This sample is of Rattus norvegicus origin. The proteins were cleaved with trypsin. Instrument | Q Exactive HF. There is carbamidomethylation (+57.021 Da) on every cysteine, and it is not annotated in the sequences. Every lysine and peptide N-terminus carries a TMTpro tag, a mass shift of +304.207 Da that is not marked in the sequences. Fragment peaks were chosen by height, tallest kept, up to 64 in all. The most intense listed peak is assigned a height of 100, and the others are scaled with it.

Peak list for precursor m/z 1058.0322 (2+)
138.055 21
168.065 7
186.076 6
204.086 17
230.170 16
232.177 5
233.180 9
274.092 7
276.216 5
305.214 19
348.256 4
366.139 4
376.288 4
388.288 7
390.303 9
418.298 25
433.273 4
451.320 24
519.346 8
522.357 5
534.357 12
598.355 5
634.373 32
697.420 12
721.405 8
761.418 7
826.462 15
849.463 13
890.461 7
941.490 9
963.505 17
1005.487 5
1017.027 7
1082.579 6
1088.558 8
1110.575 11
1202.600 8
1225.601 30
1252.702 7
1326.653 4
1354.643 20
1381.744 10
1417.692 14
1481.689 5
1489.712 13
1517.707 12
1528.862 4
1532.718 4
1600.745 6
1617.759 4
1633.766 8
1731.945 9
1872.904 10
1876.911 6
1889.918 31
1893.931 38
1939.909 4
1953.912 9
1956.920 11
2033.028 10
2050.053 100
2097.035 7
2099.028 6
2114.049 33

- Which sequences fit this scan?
    LTDSQNFDEYM[+15.9949]K, 99%

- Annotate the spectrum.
  y1 = 451.32; y2 = 598.36; y3 = 761.42; y4 = 890.46; y5 = 1005.49; y9 = 1481.69; b1 = 418.30; b2 = 519.35; b3 = 634.37; b4 = 721.41; b5 = 849.46; b6 = 963.51; b7 = 1110.58; b8 = 1225.60; b9 = 1354.64; b10 = 1517.71; y2-CH4SO = 534.36; y3-CH4SO = 697.42; y4-CH4SO = 826.46; y5-CH4SO = 941.49; y6-CH4SO = 1088.56; y7-CH4SO = 1202.60; y9-CH4SO = 1417.69; y10-CH4SO = 1532.72; y11-CH4SO = 1633.77; b11-CH4SO = 1600.75; a1 = 390.30; a7 = 1082.58; a9 = 1326.65; a10 = 1489.71; intact tag = 305.21